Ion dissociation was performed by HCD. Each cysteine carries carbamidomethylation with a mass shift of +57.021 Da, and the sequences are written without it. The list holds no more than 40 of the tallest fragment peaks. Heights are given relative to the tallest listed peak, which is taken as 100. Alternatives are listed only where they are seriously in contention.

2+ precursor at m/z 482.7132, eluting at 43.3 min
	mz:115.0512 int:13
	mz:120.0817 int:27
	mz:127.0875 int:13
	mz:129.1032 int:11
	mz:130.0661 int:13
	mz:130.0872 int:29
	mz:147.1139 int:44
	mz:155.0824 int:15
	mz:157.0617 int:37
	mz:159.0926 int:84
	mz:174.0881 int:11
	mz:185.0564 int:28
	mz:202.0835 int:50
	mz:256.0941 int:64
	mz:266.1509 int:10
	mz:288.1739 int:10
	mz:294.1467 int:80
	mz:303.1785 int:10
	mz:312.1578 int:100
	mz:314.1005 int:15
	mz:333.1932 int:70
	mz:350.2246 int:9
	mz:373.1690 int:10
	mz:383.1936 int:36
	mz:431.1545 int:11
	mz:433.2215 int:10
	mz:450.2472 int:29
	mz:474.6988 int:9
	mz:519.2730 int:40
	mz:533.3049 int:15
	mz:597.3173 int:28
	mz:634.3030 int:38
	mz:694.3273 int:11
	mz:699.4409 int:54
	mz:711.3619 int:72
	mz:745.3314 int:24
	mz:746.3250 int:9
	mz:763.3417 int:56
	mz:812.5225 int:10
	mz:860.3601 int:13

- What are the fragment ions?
  129.1032 (y1-H2O), 130.0872 (y1-NH3), 147.1139 (y1), 159.0926 (immonium W), 174.0881 (a2), 185.0564 (b2-NH3), 202.0835 (b2), 314.1005 (b3-NH3), 333.1932 (y2), 373.1690 (y5-H2O(2+)), 519.2730 (y3), 634.3030 (y4), 745.3314 (y5-H2O), 746.3250 (y5-NH3), 763.3417 (y5), 860.3601 (y6-NH3)

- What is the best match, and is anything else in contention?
  * SNEDWWK (prob. 99%)

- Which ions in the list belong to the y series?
  y1, y2, y3, y4 and y5.

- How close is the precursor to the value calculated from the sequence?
  Referenced to the computed m/z of 482.7116, the error is +3.3 ppm.

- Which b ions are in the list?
  b2.